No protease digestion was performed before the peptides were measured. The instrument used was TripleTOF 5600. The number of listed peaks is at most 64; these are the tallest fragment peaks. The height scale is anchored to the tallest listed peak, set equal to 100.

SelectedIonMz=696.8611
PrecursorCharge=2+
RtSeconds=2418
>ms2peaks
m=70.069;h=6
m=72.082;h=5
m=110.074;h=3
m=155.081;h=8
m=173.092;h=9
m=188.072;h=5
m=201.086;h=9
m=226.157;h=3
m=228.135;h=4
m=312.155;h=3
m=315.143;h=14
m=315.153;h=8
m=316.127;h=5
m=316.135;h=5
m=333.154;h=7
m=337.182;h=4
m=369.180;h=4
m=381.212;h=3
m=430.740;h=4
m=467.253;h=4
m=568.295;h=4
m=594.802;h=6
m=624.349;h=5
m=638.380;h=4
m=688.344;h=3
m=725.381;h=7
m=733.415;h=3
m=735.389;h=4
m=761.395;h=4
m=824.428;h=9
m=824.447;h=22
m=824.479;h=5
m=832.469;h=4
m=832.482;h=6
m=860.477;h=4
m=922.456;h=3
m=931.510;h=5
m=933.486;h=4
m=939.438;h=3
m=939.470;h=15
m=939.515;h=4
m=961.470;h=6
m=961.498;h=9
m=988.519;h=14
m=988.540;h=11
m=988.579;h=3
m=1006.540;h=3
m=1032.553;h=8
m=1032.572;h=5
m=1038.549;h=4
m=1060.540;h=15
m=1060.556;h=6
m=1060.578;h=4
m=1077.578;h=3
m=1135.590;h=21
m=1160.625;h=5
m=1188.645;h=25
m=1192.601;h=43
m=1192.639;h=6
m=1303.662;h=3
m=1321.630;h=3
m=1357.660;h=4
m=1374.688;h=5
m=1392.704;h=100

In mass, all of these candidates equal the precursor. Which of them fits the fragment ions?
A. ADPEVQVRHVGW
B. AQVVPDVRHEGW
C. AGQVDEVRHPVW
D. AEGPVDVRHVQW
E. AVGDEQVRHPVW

Select D (AEGPVDVRHVQW). b and y ions matched to peaks: 1 for A, 1 for B, 1 for C, 13 for D and 2 for E.

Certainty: very strong
Ions assigned: 333.154 (y(2)+ +QW), 725.381 (y(5)+ +RHV), 824.447 (y(6)+ +V), 939.470 (y(7)+ +D), 1038.549 (y(8)+ +V), 1135.590 (y(9)+ +P), 568.295 (y(9)++), 1192.639 (y(10)+ +G), 201.086 (b(2)+ +AE), 824.428 (b(8)+), 961.498 (b(9)+ +H), 1060.556 (b(10)+ +V), 594.802 (b(11)++ +Q), 315.143 (y(2)-H2O+), 316.127 (y(2)-NH3+), 922.456 (y(7)-NH3+), 1303.662 (y(11)-H2O+), 173.092 (a(2)+), 933.486 (a(9)+), 1032.553 (a(10)+), 688.344 (prec-NH3++), 1392.704 (prec+), 312.155 (internal PVD), 72.082 (V immonium), 110.074 (H immonium)